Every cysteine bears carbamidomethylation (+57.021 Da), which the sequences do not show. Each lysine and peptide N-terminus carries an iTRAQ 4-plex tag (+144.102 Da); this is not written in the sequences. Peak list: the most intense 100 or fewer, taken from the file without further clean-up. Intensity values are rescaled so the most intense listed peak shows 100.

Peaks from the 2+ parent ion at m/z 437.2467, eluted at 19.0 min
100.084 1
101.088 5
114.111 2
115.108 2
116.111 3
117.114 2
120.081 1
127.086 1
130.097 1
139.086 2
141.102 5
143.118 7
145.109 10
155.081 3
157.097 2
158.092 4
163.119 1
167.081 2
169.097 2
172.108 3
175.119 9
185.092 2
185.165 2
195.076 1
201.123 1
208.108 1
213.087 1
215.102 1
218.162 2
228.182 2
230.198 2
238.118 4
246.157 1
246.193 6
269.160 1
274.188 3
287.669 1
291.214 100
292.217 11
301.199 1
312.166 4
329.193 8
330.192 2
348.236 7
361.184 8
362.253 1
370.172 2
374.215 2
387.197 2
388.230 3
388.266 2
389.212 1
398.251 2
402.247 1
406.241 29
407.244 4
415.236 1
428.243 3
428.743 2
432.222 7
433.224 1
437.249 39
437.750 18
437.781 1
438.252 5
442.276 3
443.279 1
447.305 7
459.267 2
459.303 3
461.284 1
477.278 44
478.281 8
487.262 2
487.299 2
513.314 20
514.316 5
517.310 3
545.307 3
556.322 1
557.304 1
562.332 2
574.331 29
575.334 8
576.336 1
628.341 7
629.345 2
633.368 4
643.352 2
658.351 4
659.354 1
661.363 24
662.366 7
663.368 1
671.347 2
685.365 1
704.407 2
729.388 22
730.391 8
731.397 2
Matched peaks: 175.119 = y1 +R | 329.193 = y3 +PG | 442.276 = y4 +I | 513.314 = y5 +A | 628.341 = y6 +D | 246.157 = b1 +T | 361.184 = b2 +D | 432.222 = b3 +A | 545.307 = b4 +I | 158.092 = y1-NH3 | 312.166 = y3-NH3 | 218.162 = a1 | 517.310 = a4 | 428.243 = precursor-H2O²⁺ | 437.249 = precursor²⁺ | 145.109 = cleaved tag | 114.111 = tag reporter | 115.108 = tag reporter | 116.111 = tag reporter | 117.114 = tag reporter | 428.743 = precursor-H2O²⁺ isotope | 433.224 = b3 isotope | 437.750 = precursor²⁺ isotope | 438.252 = precursor²⁺ 2nd isotope | 443.279 = y4 isotope | 514.316 = y5 isotope | 629.345 = y6 isotope
Proposed peptides:
#1 TDAIPGR (confidence 0.98)
Modifications: only the fixed ones; Molecular formula: C34[13C]3H64N11[15N]O12; Monoisotopic mass: 872.4838 Da; Error: -5.6 ppm; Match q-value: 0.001; Order taken from the database: P5-G6

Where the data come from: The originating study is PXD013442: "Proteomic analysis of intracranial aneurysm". Species: Homo sapiens. Pooled tissue disrupted in liquid nitrogen, lysed in 0.5% SDS/100 mM TEAB, BCA assay; serum pooled and depleted with MARS-14 column; iTRAQ labelling; LC-MS/MS on LTQ Orbitrap. Sample conditions: material: brain vessel tissue; groups in itraq mix: control and three intracranial aneurysm subgroups (pooled). Protein digestion was performed with trypsin. Instrument: LTQ Orbitrap; fragmentation: HCD.